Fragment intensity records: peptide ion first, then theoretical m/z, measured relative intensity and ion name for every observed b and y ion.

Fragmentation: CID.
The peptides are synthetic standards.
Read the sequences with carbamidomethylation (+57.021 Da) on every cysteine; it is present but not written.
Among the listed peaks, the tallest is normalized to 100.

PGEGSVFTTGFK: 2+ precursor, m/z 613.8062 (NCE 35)
mz:284.12 | I:29 | label:b3
mz:294.18 | I:4 | label:y2
mz:341.15 | I:30 | label:b4
mz:350.69 | I:1 | label:y6^2
mz:351.20 | I:11 | label:y3
mz:400.22 | I:2 | label:y7^2
mz:428.18 | I:16 | label:b5
mz:443.74 | I:4 | label:y8^2
mz:452.25 | I:26 | label:y4
mz:472.25 | I:5 | label:y9^2
mz:527.25 | I:19 | label:b6
mz:536.77 | I:7 | label:y10^2
mz:553.30 | I:34 | label:y5
mz:565.28 | I:11 | label:y11^2
mz:674.31 | I:8 | label:b7
mz:700.37 | I:100 | label:y6
mz:775.36 | I:7 | label:b8
mz:799.43 | I:51 | label:y7
mz:876.41 | I:5 | label:b9
mz:886.47 | I:41 | label:y8
mz:933.43 | I:3 | label:b10
mz:943.49 | I:88 | label:y9
mz:1072.53 | I:45 | label:y10
mz:1080.50 | I:10 | label:b11
mz:1129.55 | I:66 | label:y11

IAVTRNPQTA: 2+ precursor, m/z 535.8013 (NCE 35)
mz:185.13 | I:13 | label:b2
mz:191.10 | I:10 | label:y2
mz:284.20 | I:8 | label:b3
mz:319.16 | I:2 | label:y3
mz:376.72 | I:2 | label:b7^2
mz:385.24 | I:15 | label:b4
mz:416.21 | I:31 | label:y4
mz:440.75 | I:44 | label:b8^2
mz:443.74 | I:49 | label:y8^2
mz:479.26 | I:9 | label:y9^2
mz:491.28 | I:100 | label:b9^2
mz:530.26 | I:2 | label:y5
mz:541.35 | I:9 | label:b5
mz:655.39 | I:42 | label:b6
mz:686.36 | I:14 | label:y6
mz:752.44 | I:4 | label:b7
mz:787.41 | I:36 | label:y7
mz:880.50 | I:39 | label:b8
mz:886.47 | I:31 | label:y8
mz:957.51 | I:5 | label:y9

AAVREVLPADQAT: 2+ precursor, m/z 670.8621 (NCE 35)
mz:398.25 | I:1 | label:b4
mz:505.23 | I:1 | label:y5
mz:575.81 | I:11 | label:b11^2
mz:602.28 | I:85 | label:y6
mz:611.33 | I:64 | label:b12^2
mz:626.36 | I:13 | label:b6
mz:715.36 | I:11 | label:y7
mz:739.45 | I:100 | label:b7
mz:836.50 | I:1 | label:b8
mz:907.54 | I:4 | label:b9
mz:1022.56 | I:4 | label:b10
mz:1150.62 | I:2 | label:b11

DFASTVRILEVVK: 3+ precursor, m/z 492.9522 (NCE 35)
mz:263.10 | I:10 | label:b2
mz:334.14 | I:2 | label:b3
mz:528.84 | I:4 | label:y9^2
mz:572.36 | I:15 | label:y10^2
mz:607.88 | I:100 | label:y11^2

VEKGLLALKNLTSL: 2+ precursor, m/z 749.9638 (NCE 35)
mz:219.13 | I:2 | label:y2
mz:229.12 | I:3 | label:b2
mz:320.18 | I:5 | label:y3
mz:356.22 | I:3 | label:b7^2
mz:357.21 | I:3 | label:b3
mz:412.77 | I:9 | label:b8^2
mz:414.23 | I:4 | label:b4
mz:433.27 | I:2 | label:y4
mz:476.81 | I:2 | label:b9^2
mz:527.32 | I:27 | label:b5
mz:533.83 | I:3 | label:b10^2
mz:543.35 | I:3 | label:y10^2
mz:547.31 | I:6 | label:y5
mz:571.86 | I:5 | label:y11^2
mz:590.38 | I:15 | label:b11^2
mz:635.91 | I:85 | label:y12^2
mz:640.40 | I:88 | label:b6
mz:675.40 | I:78 | label:y6
mz:684.42 | I:100 | label:b13^2
mz:700.43 | I:16 | label:y13^2
mz:711.44 | I:37 | label:b7
mz:788.49 | I:30 | label:y7
mz:824.52 | I:56 | label:b8
mz:859.52 | I:46 | label:y8
mz:952.62 | I:17 | label:b9
mz:972.61 | I:31 | label:y9
mz:1066.66 | I:5 | label:b10
mz:1085.69 | I:7 | label:y10
mz:1142.71 | I:26 | label:y11
mz:1179.75 | I:23 | label:b11
mz:1270.81 | I:4 | label:y12
mz:1280.79 | I:7 | label:b12

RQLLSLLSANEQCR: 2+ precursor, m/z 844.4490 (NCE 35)
mz:335.15 | I:8 | label:y2
mz:398.25 | I:8 | label:b3
mz:463.21 | I:60 | label:y3
mz:511.34 | I:20 | label:b4
mz:592.25 | I:8 | label:y4
mz:598.37 | I:12 | label:b5
mz:613.35 | I:8 | label:b11^2
mz:706.29 | I:16 | label:y5
mz:711.45 | I:28 | label:b6
mz:757.39 | I:8 | label:b13^2
mz:777.33 | I:20 | label:y6
mz:824.54 | I:76 | label:b7
mz:864.36 | I:40 | label:y7
mz:911.57 | I:24 | label:b8
mz:977.45 | I:36 | label:y8
mz:982.60 | I:28 | label:b9
mz:1090.53 | I:28 | label:y9
mz:1096.65 | I:28 | label:b10
mz:1177.56 | I:32 | label:y10
mz:1225.69 | I:100 | label:b11
mz:1290.65 | I:24 | label:y11
mz:1353.75 | I:28 | label:b12
mz:1403.73 | I:32 | label:y12
mz:1513.78 | I:20 | label:b13
mz:1531.79 | I:56 | label:y13